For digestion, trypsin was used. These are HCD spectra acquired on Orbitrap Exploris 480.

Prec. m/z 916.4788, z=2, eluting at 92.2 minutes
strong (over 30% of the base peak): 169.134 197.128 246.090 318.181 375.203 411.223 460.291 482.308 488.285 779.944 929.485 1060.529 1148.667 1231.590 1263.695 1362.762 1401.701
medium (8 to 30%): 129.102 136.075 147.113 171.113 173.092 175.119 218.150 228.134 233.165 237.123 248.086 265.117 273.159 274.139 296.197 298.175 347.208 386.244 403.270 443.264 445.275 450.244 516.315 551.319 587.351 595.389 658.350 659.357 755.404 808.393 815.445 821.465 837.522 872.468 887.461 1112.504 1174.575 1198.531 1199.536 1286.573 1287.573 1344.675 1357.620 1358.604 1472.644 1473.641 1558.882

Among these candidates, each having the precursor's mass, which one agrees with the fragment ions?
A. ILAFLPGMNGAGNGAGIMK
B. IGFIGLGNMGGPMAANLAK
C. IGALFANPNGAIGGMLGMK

B
Per candidate, the matched b and y ions number 2 for A, 16 for B and 2 for C.

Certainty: 99%
Peak annotations: [(147.113, "y_1 +K"), (218.150, "y_2 +A"), (445.275, "y_4 +NL"), (516.315, "y_5 +A"), (587.351, "y_6 +A"), (815.445, "y_8 +PM"), (872.468, "y_9 +G"), (929.485, "y_10 +G"), (1060.529, "y_11 +M"), (1174.575, "y_12 +N"), (1231.590, "y_13 +G"), (1344.675, "y_14 +L"), (1401.701, "y_15 +G"), (171.113, "b_2 +IG"), (318.181, "b_3 +F"), (488.285, "b_5 +IG"), (129.102, "y_1-18"), (755.404, "b_8-17"), (460.291, "a_5"), (228.134, "internal-GLG"), (246.090, "internal-MGG"), (375.203, "internal-GFIG")]
Likely also present: TATPVVDPVDEILPPLR, 2+, precursor 916.51. Ions: b_2 173.092, y_1 175.119, b_3 274.139, y_4 482.308, y_5 595.389, y_7 837.522, y_10 1148.667, y_11 1263.695, y_12 1362.762, y_14 1558.882